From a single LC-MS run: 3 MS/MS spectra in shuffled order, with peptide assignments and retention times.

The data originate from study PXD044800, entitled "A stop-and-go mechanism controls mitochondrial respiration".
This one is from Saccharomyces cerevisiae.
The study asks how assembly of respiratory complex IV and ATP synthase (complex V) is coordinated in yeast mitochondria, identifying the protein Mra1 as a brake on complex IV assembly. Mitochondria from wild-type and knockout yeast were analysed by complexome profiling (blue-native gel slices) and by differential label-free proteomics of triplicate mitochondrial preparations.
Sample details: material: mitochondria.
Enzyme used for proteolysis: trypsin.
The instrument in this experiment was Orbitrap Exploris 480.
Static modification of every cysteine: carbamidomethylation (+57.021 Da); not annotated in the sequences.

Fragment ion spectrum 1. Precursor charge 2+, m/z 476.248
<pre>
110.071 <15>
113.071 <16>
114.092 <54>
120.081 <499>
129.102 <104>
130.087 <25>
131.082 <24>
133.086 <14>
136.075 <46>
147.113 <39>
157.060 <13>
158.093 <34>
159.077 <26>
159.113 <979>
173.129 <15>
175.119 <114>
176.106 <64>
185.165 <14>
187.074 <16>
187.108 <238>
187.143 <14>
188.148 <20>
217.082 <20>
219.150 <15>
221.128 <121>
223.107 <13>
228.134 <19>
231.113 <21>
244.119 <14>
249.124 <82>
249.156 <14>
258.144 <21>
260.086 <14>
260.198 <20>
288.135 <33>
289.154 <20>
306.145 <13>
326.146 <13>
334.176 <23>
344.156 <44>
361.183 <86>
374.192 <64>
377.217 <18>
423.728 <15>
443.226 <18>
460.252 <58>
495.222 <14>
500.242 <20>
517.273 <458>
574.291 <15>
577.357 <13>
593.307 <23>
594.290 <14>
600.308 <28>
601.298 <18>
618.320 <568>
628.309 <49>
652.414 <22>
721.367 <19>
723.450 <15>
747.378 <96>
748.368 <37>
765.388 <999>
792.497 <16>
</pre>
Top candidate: SVFTGVGER
Confidence: confident
Fragment assignments:
120.081: Imm-F
131.082: int TG-CO
158.093: y1-NH3+
159.077: int TG
159.113: a2+
175.119: y1+
187.108: b2+
221.128: int FT-CO
231.113: int FT-H2O
249.124: int FT
258.144: int TGV
288.135: int FTG-H2O
306.145: int FTG
334.176: b3+
344.156: y3-NH3+
361.183: y3+
374.192: y7-H2O++
423.728: y8-H2O++
443.226: y4-NH3+
460.252: y4+
500.242: y5-NH3+
517.273: y5+
600.308: y6-H2O+
601.298: y6-NH3+
618.320: y6+
747.378: y7-H2O+
748.368: y7-NH3+
765.388: y7+
Eluted at 66.3 min

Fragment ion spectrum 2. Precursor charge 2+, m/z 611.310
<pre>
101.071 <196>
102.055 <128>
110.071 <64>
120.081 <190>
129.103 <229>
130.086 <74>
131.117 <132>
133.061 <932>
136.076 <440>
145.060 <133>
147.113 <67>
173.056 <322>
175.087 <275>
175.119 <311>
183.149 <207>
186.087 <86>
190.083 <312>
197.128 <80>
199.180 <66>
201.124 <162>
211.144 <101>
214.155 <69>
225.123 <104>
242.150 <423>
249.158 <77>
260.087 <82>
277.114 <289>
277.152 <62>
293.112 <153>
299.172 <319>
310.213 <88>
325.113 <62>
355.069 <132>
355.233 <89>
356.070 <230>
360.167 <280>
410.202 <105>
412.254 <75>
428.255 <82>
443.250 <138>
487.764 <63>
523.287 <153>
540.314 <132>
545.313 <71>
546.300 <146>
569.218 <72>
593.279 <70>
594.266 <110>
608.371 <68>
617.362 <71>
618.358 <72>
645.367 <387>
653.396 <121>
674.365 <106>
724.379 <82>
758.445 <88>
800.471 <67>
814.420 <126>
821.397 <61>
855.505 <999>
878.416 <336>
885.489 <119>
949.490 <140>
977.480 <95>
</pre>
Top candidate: LQLGQLYESGN
Confidence: confident
Fragment assignments:
101.071: Imm-Q
102.055: Imm-E
133.061: y1+
136.076: Imm-Y
173.056: y2-NH3+
190.083: y2+
214.155: a2+
225.123: b2-NH3+
242.150: b2+
260.087: y3-NH3+
277.114: y3+
299.172: int QLG
355.233: b3+
412.254: b4+
523.287: b5-NH3+
540.314: b5+
569.218: y5+
653.396: b6+
Eluted at 102.9 min

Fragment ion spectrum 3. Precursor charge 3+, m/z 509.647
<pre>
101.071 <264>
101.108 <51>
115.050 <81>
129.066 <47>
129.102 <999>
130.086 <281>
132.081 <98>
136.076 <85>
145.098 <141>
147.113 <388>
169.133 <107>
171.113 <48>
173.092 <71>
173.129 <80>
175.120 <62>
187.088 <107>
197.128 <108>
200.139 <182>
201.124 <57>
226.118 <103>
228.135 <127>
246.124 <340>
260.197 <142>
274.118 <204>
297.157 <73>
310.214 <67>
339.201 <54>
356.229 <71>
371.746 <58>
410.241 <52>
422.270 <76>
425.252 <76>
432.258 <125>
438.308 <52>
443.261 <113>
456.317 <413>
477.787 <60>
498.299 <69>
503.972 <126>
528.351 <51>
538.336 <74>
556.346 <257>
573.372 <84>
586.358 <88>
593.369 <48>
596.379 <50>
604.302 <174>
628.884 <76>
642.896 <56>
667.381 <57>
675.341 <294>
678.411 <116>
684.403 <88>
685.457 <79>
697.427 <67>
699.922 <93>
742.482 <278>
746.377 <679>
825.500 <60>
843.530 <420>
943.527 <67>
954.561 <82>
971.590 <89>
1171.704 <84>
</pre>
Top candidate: KNLSLQTGTKPVLK
Confidence: confident
Fragment assignments:
101.071: Imm-Q
101.108: a1+
129.102: y1-H2O+
130.086: y1-NH3+
147.113: y1+
169.133: int PV-CO
173.129: int LS-CO
197.128: int PV
200.139: int NL-CO
201.124: int LS
226.118: b2-NH3+
228.135: int NL
260.197: y2+
310.214: int PVL
339.201: b3-NH3+
356.229: b3+
371.746: y7++
422.270: y8++
425.252: b4-H2O+
438.308: y4-H2O+
443.261: b4+
456.317: y4+
477.787: y9-NH3++
503.972: p-NH3+++
528.351: a5+
538.336: b5-H2O+
556.346: b5+
586.358: y11++
642.896: y12++
667.381: b6-NH3+
684.403: b6+
685.457: y6+
699.922: y13++
742.482: y7+
843.530: y8+
943.527: b9+
954.561: y9-NH3+
971.590: y9+
1171.704: y11+
Eluted at 58.8 min